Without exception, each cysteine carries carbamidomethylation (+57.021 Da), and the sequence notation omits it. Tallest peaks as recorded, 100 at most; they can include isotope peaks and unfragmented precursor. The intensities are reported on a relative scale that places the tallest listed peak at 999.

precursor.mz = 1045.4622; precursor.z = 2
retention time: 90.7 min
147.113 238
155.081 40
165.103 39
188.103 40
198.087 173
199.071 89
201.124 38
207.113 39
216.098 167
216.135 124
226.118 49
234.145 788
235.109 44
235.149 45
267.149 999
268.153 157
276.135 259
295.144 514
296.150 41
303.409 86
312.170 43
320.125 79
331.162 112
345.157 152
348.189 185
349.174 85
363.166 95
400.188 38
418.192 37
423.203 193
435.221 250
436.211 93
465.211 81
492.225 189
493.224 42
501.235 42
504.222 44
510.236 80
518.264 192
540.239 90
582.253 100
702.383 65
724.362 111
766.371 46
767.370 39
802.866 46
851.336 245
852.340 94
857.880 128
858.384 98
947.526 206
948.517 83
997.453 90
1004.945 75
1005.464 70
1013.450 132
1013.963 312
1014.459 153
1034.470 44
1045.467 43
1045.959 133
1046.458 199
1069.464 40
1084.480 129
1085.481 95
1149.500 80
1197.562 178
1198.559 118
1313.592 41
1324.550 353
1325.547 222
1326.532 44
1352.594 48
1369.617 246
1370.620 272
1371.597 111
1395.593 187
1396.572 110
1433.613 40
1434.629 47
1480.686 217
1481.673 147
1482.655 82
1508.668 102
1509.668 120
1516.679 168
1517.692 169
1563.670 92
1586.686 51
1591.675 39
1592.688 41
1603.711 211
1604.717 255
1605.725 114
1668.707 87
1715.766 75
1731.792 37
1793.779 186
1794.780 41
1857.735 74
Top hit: FFQSFGDLSSADAIM[+15.9949]SNSK + a sodium ion in place of a proton (+21.982 Da) (site open) [90%]
From protein: Globin A1 (GLNA1, M3WVZ4)
Location: 42-60
Taxon: Felis catus
Neutral mass: 2088.910 Da
What each peak is:
y1: 147.113
internal-QS-CO: 188.103
internal-QS-H2O: 198.087
internal-LS: 201.124
internal-SF-CO: 207.113
internal-QS: 216.098
y2-H2O: 216.135
y2: 234.145
internal-SF: 235.109
y2 iso1: 235.149
a2: 267.149
a2 iso1: 268.153
internal-FQ: 276.135
b2: 295.144
b2 iso1: 296.150
internal-FGD: 320.125
y3-NH3: 331.162
internal-FQS-H2O: 345.157
y3: 348.189
internal-FQS: 363.166
y4-NH3: 418.192
b3: 423.203
y4: 435.221
b4-H2O: 492.225
b4-H2O iso1: 493.224
b4: 510.236
y5: 582.253
y7-CH4SO: 702.383
y7: 766.371
y7 iso1: 767.370
y10-CH4SO: 997.453
p 2+: 1045.467
b12: 1324.550
b12 iso1: 1325.547
y14-CH4SO: 1369.617
y14-CH4SO iso1: 1370.620
b13: 1395.593
y14: 1433.613
b14: 1508.668
b14 iso1: 1509.668
y15-NH3: 1563.670

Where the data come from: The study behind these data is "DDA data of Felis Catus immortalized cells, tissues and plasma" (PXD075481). The biological source of the sample is Felis catus. Experimental condition: material: brain tissue; health: healthy. Digestion of the proteins employed trypsin. Mass spectrometer: Q Exactive HF. Fragmentation method: HCD.